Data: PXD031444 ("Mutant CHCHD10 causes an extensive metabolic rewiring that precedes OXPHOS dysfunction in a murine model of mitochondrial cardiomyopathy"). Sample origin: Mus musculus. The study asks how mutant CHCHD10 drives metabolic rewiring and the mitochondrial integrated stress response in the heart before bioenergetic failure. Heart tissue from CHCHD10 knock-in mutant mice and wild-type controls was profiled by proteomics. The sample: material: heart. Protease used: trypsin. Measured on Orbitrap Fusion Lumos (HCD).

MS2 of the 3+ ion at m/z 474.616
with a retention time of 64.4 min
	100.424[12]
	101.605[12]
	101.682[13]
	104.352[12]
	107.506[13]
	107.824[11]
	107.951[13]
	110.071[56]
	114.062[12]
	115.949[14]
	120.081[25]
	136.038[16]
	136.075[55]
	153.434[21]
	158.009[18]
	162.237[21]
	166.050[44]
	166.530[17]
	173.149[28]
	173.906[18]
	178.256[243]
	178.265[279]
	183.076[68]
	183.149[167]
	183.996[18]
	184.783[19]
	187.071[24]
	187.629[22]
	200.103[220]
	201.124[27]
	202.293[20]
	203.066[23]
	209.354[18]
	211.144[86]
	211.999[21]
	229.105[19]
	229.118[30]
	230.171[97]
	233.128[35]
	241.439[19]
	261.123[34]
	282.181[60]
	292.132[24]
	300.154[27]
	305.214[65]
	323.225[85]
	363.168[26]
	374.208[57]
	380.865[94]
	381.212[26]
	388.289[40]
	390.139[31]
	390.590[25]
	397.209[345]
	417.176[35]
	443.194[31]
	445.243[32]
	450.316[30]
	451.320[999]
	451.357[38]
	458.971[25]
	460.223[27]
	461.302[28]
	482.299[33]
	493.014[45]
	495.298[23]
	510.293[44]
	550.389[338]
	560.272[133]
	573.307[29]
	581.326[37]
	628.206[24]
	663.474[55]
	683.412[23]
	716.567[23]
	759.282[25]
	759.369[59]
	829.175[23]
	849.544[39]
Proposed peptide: AQYPIADLVK[TMTpro] (prob. 99%)
Monoisotopic mass: 1420.8251 Da
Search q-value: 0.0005
Protein: NAD(P) transhydrogenase, mitochondrial (Nnt, Q61941)
Protein's organism: Mus musculus
Precursor neutral mass: 1420.826 Da
Ion assignments: y1 (451.320); internal PIAD (397.209); y2 (550.389); b2 (200.103); b2-NH3 (183.076); cleaved tag (305.214); internal PIA (282.181); b7 (759.369); internal YPI (374.208); y3 (663.474); imm Y (136.075); internal PIADL (510.293); y5 (849.544); internal YPIA (445.243); b4-NH3 (443.194); b5 (573.307); internal IAD (300.154); b4 (460.223); b3 (363.168)